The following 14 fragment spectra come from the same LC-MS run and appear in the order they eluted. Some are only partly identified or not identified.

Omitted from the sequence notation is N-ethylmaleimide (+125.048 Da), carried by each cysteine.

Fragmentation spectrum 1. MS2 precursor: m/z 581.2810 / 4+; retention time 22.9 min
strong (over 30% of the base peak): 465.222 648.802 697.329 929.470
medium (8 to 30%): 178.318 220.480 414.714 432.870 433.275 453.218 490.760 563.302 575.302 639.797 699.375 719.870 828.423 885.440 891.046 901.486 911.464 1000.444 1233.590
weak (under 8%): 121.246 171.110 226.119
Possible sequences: {"LRTPSSGETPPGAASSSPHEGGSR": "60%", "none of these": "40%"}
Explained peaks: 226.119 -> int. PGA, 414.714 -> b8++, 432.870 -> y14+++, 465.222 -> y15+++, 639.797 -> y14-H2O++, 648.802 -> y14++, 697.329 -> y15++, 699.375 -> b7, 828.423 -> b8, 911.464 -> b9-H2O, 929.470 -> b9, 1000.444 -> y10

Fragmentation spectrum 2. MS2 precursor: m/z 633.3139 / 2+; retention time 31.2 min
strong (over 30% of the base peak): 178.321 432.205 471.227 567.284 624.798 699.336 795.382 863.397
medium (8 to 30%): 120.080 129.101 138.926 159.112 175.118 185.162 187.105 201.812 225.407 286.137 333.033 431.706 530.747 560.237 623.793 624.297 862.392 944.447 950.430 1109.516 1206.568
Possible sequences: {"RQADLDASSFR": "95%"}
Molecular formula: C52H84N18O19
Matched intensity: 45%
Explained peaks: 120.080 -> Imm-F, 175.118 -> y1, 471.227 -> b4, 567.284 -> y5, 624.798 -> precursor-NH3++, 699.336 -> b6, 1109.516 -> y10

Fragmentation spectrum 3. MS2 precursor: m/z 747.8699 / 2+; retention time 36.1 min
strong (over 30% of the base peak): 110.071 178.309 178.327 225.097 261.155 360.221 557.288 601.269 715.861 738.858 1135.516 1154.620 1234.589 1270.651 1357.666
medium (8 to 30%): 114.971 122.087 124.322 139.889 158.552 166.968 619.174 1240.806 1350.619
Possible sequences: {"HSFNVSNSYVVNK": "70%", "none of these": "30%"}
Explained peaks: 110.071 -> Imm-H, 225.097 -> b2, 261.155 -> y2, 360.221 -> y3, 738.858 -> precursor-H2O++, 1135.516 -> b10, 1234.589 -> b11, 1270.651 -> y11, 1357.666 -> y12

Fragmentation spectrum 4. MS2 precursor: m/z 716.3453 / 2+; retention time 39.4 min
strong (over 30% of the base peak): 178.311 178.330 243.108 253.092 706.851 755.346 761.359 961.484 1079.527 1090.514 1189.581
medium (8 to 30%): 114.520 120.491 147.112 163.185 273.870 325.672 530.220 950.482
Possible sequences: {"GGQVETVWGEGQGK": "90%"}
Molecular formula: C61H94N18O22
Matched intensity: 40%
Protein's organism: Rhodotorula toruloides
Explained peaks: 147.112 -> y1, 243.108 -> b3, 761.359 -> y7, 961.484 -> y9, 1090.514 -> y10, 1189.581 -> y11

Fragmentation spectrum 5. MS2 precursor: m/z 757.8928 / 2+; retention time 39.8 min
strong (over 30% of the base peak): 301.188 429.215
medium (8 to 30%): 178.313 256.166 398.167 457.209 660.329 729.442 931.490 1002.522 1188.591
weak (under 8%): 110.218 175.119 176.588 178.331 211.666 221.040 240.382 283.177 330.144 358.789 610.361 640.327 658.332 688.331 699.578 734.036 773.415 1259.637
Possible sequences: {"AALAGEAGTLAQQGEK": "90%"}
Molecular formula: C63H107N19O24
Matched intensity: 38%
Protein's organism: Rhodotorula toruloides
Explained peaks: 256.166 -> b3, 429.215 -> y8-NH3++, 660.329 -> y6, 773.415 -> y7, 931.490 -> y9, 1002.522 -> y10, 1188.591 -> y12, 1259.637 -> y13

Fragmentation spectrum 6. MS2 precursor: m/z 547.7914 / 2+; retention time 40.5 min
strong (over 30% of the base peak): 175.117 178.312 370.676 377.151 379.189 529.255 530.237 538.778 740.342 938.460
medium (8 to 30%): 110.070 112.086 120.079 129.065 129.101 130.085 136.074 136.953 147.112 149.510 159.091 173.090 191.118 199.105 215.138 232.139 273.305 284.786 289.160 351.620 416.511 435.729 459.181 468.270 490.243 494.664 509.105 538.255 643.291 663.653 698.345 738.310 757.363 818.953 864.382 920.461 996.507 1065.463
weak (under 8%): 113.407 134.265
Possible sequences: unknown

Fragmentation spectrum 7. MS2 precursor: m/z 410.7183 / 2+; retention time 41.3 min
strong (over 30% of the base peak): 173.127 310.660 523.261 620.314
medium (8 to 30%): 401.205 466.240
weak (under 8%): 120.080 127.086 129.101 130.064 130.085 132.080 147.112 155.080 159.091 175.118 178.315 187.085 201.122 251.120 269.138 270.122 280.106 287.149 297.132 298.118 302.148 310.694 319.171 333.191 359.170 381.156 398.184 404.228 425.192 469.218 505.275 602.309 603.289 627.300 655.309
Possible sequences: {"SLPGFGSR": "90%"}
Molecular formula: C36H57N11O11
Matched intensity: 79%
Explained peaks: 120.080 -> Imm-F, 127.086 -> int. PG-CO, 155.080 -> int. PG, 173.127 -> a2, 175.118 -> y1, 201.122 -> b2, 302.148 -> y3-NH3, 310.660 -> y6++, 319.171 -> y3, 359.170 -> int. PGFG, 466.240 -> y4, 523.261 -> y5, 602.309 -> y6-H2O, 603.289 -> y6-NH3, 620.314 -> y6

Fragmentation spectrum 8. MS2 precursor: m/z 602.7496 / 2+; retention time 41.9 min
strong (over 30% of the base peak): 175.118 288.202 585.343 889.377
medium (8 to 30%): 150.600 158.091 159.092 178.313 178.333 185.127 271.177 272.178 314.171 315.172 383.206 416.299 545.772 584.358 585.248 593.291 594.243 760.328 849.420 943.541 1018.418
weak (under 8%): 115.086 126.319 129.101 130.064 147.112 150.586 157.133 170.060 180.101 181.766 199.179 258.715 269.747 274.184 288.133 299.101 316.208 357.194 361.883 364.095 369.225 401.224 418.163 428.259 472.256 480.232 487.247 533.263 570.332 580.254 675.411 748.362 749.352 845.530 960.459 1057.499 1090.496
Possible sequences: {"WEECEEVR": "90%"}
Molecular formula: C51H73N13O19S
Matched intensity: 24%
Protein's organism: Rhodotorula toruloides
Explained peaks: 158.091 -> y1-NH3, 159.092 -> Imm-W, 175.118 -> y1, 274.184 -> y2, 288.133 -> a2, 594.243 -> precursor-NH3++, 760.328 -> y5, 889.377 -> y6, 1018.418 -> y7

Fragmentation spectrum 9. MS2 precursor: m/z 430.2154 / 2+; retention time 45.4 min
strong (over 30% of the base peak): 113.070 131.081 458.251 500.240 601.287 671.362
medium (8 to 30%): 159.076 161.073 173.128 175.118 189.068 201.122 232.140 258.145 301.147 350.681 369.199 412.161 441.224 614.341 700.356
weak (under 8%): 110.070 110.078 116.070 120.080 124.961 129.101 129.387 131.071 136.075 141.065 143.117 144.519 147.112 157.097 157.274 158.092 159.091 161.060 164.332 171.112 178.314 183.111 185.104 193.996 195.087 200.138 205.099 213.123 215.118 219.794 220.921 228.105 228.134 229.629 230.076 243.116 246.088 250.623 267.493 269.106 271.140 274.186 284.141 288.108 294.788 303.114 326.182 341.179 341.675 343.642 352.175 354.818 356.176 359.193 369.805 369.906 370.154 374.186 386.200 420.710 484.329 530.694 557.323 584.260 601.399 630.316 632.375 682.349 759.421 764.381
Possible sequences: {"GMGGVPWR": "80%", "none of these": "20%"}
Explained peaks: 158.092 -> y1-NH3, 159.091 -> Imm-W, 161.073 -> a2, 175.118 -> y1, 189.068 -> b2, 246.088 -> b3, 303.114 -> b4, 441.224 -> y3-NH3, 458.251 -> y3, 557.323 -> y4, 614.341 -> y5, 671.362 -> y6

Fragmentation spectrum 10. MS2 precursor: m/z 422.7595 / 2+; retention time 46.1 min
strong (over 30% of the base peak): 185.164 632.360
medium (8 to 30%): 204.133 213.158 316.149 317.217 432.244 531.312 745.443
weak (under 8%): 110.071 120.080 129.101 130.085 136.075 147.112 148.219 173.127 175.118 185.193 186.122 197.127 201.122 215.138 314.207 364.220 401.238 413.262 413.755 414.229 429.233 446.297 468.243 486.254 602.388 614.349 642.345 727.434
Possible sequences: {"VITVDLGK": "99%"}
Molecular formula: C38H69N9O12
Matched intensity: 93%
Explained peaks: 129.101 -> y1-H2O, 130.085 -> y1-NH3, 147.112 -> y1, 173.127 -> int. TV-CO, 185.164 -> a2, 186.122 -> y2-H2O, 197.127 -> int. IT-H2O, 201.122 -> int. TV, 204.133 -> y2, 213.158 -> b2, 215.138 -> int. IT, 314.207 -> b3, 316.149 -> int. TVD, 317.217 -> y3, 364.220 -> y7-H2O++, 413.755 -> precursor-H2O++, 414.229 -> y4-H2O, 429.233 -> int. ITVD, 432.244 -> y4, 531.312 -> y5, 614.349 -> y6-H2O, 632.360 -> y6, 727.434 -> y7-H2O, 745.443 -> y7

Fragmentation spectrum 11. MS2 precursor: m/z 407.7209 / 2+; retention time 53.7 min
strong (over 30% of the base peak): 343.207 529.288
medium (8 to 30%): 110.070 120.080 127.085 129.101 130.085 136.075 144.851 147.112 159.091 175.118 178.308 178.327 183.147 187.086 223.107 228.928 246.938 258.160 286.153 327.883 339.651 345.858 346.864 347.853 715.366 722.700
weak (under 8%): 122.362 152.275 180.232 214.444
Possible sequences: not identified

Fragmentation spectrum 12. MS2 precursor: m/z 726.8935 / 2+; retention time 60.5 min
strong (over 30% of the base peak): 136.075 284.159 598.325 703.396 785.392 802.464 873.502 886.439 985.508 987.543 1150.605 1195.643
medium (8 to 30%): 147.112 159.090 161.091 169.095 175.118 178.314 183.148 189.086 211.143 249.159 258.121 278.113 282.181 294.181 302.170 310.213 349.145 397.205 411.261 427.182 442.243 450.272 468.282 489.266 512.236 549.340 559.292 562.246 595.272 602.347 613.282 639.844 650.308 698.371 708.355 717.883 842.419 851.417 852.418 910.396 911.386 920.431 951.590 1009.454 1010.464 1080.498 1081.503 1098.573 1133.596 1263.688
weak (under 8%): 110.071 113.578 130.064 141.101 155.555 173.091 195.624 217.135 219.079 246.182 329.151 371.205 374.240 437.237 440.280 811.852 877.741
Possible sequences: {"VGTPIVTPEPTWR": "95%"}
Molecular formula: C67H105N17O19
Matched intensity: 30%
Explained peaks: 159.090 -> Imm-W, 175.118 -> y1, 310.213 -> int. PIV, 411.261 -> int. TPIV, 450.272 -> b5-H2O, 468.282 -> b5, 549.340 -> b6-H2O, 559.292 -> y4, 598.325 -> y10++, 639.844 -> y11-H2O++, 717.883 -> precursor-H2O++, 785.392 -> y6, 886.439 -> y7, 985.508 -> y8, 1195.643 -> y10
Probable co-eluting peptide: TSIYNAVTLDQVK/2 at m/z 726.39, with 147.112 -> y1, 189.086 -> b2, 246.182 -> y2, 302.170 -> b3, 374.240 -> y3, 489.266 -> y4, 602.347 -> y5, 650.308 -> b6, 703.396 -> y6, 802.464 -> y7, 873.502 -> y8, 987.543 -> y9, 1150.605 -> y10, 1263.688 -> y11

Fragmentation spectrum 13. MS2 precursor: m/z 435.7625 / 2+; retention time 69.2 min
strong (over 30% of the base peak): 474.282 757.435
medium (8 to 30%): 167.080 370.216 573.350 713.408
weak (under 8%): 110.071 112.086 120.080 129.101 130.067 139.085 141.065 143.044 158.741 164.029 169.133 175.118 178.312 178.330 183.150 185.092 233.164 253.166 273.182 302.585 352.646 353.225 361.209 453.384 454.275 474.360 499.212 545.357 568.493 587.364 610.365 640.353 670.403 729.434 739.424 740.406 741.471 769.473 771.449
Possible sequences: {"LSPVIWR": "80%", "none of these": "20%"}
Explained peaks: 112.086 -> Imm-R-NH3, 167.080 -> int. SP-H2O, 175.118 -> y1, 185.092 -> int. SP, 370.216 -> y6-H2O++, 474.282 -> y3, 573.350 -> y4, 670.403 -> y5, 739.424 -> y6-H2O, 740.406 -> y6-NH3, 757.435 -> y6

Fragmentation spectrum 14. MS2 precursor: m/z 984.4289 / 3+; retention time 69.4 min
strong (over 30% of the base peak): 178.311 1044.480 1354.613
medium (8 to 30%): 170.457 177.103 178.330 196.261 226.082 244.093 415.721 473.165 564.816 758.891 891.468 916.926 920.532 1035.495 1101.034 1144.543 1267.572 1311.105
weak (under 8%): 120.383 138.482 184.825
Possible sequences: {"NESSDMSLPSAPHWSTDMSPYQDLQK": "90%"}
Molecular formula: C125H187N33O46S2
Matched intensity: 63%
Protein's organism: Rhodotorula toruloides
Explained peaks: 226.082 -> b2-H2O, 244.093 -> b2, 891.468 -> y7, 916.926 -> y15++, 1035.495 -> y18-H2O++, 1044.480 -> y18++, 1101.034 -> y19++, 1144.543 -> y20++, 1267.572 -> y22++, 1311.105 -> y23++, 1354.613 -> y24++

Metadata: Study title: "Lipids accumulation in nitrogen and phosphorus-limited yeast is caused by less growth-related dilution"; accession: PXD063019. The study covers Yarrowia lipolytica and Rhodotorula toruloides. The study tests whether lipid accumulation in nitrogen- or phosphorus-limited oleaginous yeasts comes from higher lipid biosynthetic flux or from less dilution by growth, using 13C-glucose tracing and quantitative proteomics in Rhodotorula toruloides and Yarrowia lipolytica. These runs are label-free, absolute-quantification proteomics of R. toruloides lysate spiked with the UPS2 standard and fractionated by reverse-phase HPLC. Sample conditions: strain: IFO0880; material: cells; method: label-free data-dependent acquisition, Orbitrap Fusion Lumos. Cleavage enzyme: trypsin. Fragmentation type: HCD.